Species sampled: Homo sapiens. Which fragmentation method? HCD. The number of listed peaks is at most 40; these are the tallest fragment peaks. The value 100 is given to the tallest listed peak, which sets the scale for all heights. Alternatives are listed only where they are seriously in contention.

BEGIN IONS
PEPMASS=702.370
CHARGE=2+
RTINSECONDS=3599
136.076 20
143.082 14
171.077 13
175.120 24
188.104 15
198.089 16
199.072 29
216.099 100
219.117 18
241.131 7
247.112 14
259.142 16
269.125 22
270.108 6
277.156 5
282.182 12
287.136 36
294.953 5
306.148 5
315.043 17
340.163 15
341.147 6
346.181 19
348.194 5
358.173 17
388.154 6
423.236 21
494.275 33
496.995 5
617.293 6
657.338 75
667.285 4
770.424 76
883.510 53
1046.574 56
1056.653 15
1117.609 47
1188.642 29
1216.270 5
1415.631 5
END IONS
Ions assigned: {"y1": 175.120, "y3": 423.236, "y4": 494.275, "y5": 657.338, "y6": 770.424, "y7": 883.510, "y8": 1046.574, "y9": 1117.609, "y10": 1188.642, "b2": 216.099, "b3": 287.136, "b4": 358.173, "b2-H2O": 198.089, "b2-NH3": 199.072, "b3-H2O": 269.125, "b3-NH3": 270.108, "b4-H2O": 340.163, "b4-NH3": 341.147, "b6-NH3": 617.293, "a2": 188.104, "a3": 259.142, "int(AA)": 143.082, "int(YL)": 277.156, "int(AAY)": 306.148, "int(AYL)": 348.194, "Y immonium": 136.076}
Ranking:
#1 NTAAYLLYAFTR (0.99)
Molecular formula: C66H98N16O18 | Calculated mass: 1402.7245 Da | Intensity explained: 84% | Protein: Arginine--tRNA ligase, cytoplasmic (RARS1, P54136) | Observed mass: 1402.725 Da | Stretches of unproven order: N1-T2, F10-T11